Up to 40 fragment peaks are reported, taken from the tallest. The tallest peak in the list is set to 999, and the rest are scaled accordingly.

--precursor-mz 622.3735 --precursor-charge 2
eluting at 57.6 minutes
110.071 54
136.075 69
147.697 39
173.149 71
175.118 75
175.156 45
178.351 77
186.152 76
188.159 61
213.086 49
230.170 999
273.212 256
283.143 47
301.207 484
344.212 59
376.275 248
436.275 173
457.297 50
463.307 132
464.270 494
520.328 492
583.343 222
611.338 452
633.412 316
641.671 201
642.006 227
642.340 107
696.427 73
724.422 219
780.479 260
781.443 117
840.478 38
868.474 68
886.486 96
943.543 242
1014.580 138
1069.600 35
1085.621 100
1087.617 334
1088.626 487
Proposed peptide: (+229.16)-AYFLGSK(+229.16), probability 0.99
Modifications: a TMT 6/10/11-plex tag on the N-terminus and a TMT 6/10/11-plex tag on K7 | Chemical formula: C54[13C]8H96N10[15N]2O14 | Monoisotopic mass: 1242.7378 Da | Explained intensity: 69% | Protein: CD109 antigen (CD109, Q6YHK3) | Organism: Homo sapiens | Neutral mass: 1242.732 Da | Residues the ladder does not order: none
Ions assigned:
y1: 376.275
y2: 463.307
y3: 520.328
y4: 633.412
y5: 780.479
y6: 943.543
b1: 301.207
b2: 464.270
b3: 611.338
b4: 724.422
b5: 781.443
b6: 868.474
a1: 273.212
a2: 436.275
a3: 583.343
a4: 696.427
a6: 840.478
immonium Y: 136.075
intact tag: 230.170

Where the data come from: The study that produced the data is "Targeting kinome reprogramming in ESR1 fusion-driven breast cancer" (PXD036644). Organisms in this study: Homo sapiens and Mus musculus. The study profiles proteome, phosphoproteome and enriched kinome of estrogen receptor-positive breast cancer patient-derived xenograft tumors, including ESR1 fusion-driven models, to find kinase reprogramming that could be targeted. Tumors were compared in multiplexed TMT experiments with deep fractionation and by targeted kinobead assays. Sample details: material: patient-derived xenograft tumor; clinical group: ER-positive breast cancer; fraction: 05. Peptides were produced with trypsin as the protease. Mass spectrometer LTQ Orbitrap, fragmentation HCD.